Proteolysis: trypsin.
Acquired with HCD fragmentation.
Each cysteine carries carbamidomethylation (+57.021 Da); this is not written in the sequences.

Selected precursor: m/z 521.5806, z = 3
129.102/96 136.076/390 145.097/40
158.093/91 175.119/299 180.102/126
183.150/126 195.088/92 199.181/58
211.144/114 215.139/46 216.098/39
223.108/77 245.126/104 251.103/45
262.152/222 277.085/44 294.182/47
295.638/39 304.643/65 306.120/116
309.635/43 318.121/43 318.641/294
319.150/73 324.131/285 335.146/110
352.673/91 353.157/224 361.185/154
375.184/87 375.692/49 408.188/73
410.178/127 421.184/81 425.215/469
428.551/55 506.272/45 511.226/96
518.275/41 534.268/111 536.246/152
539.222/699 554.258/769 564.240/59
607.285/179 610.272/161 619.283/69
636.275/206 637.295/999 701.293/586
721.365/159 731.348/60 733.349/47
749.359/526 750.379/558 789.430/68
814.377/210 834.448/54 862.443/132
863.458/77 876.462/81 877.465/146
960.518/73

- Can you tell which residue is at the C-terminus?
  Arginine (R)

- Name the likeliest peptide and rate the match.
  {"SQHGEPLLM[+15.9949]EYSR": "99%"}

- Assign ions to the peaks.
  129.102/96[?] 136.076/390[Y immonium] 145.097/40[?]
158.093/91[y_1-NH3] 175.119/299[y_1] 180.102/126[?]
183.150/126[int PL-CO] 195.088/92[int HG] 199.181/58[?]
211.144/114[int PL] 215.139/46[?] 216.098/39[b_2]
223.108/77[int YS-CO] 245.126/104[y_2-NH3] 251.103/45[int YS]
262.152/222[y_2] 277.085/44[int M[+15.9949]E] 294.182/47[?]
295.638/39[?] 304.643/65[?] 306.120/116[int HGE-H2O]
309.635/43[b_6-H2O 2+] 318.121/43[?] 318.641/294[b_6 2+]
319.150/73[?] 324.131/285[int HGE] 335.146/110[b_3-H2O]
352.673/91[?] 353.157/224[b_3] 361.185/154[?]
375.184/87[b_7 2+] 375.692/49[?] 408.188/73[y_3-NH3]
410.178/127[b_4] 421.184/81[int HGEP] 425.215/469[y_3]
428.551/55[?] 506.272/45[?] 511.226/96[a_5]
518.275/41[?] 534.268/111[?] 536.246/152[y_4-H2O]
539.222/699[b_5] 554.258/769[y_4] 564.240/59[?]
607.285/179[?] 610.272/161[?] 619.283/69[?]
636.275/206[b_6] 637.295/999[y_5-CH4SO] 701.293/586[y_5]
721.365/159[a_7] 731.348/60[b_7-H2O] 733.349/47[?]
749.359/526[b_7] 750.379/558[y_6-CH4SO] 789.430/68[?]
814.377/210[y_6] 834.448/54[a_8] 862.443/132[b_8]
863.458/77[y_7-CH4SO] 876.462/81[?] 877.465/146[?]
960.518/73[y_8-CH4SO]